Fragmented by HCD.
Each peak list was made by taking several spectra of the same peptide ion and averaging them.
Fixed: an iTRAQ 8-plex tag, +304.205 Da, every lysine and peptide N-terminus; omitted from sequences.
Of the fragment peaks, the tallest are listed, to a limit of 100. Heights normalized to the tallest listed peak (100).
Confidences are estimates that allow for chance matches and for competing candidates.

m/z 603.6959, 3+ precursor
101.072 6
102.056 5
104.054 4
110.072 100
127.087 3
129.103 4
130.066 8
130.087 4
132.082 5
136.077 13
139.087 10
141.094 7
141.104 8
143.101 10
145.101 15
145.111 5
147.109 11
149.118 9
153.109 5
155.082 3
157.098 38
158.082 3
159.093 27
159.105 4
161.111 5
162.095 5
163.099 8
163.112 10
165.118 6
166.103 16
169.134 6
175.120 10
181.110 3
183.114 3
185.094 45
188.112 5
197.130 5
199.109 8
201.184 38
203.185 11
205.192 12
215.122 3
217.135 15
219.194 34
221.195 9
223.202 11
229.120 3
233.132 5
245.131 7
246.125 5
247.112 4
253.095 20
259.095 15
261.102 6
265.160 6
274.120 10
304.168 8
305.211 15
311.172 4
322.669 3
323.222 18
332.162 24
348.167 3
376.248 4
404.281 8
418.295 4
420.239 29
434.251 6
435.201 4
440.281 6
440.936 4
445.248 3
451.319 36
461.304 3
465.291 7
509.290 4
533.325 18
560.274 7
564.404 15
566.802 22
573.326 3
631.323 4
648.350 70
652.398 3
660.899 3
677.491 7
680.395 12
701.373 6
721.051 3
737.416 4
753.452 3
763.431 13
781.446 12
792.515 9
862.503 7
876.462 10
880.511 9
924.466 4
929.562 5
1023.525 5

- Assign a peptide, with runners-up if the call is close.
  DIFTVHDILK
Probability: 99%
Alternatives: -

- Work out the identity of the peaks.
  110.072 immonium H, 305.211 intact tag, 420.239 b1, 451.319 y1, 465.291 y5^2, 509.290 b6^2, 533.325 b2, 564.404 y2, 566.802 b7^2, 652.398 a3, 677.491 y3, 680.395 b3, 753.452 a4, 763.431 b4-18, 781.446 b4, 792.515 y4, 862.503 b5-18, 880.511 b5

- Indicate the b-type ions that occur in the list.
  b1, b2, b3, b4, b5, b6 and b7.

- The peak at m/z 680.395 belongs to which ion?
  The ion b3 accounts for m/z 680.395: the first 3 residues (DIF), charge 1+.

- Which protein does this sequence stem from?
  Tryptophan synthase beta chain (trpB, P0A879), residues 383 to 392.

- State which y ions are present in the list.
  y1, y2, y3, y4 and y5.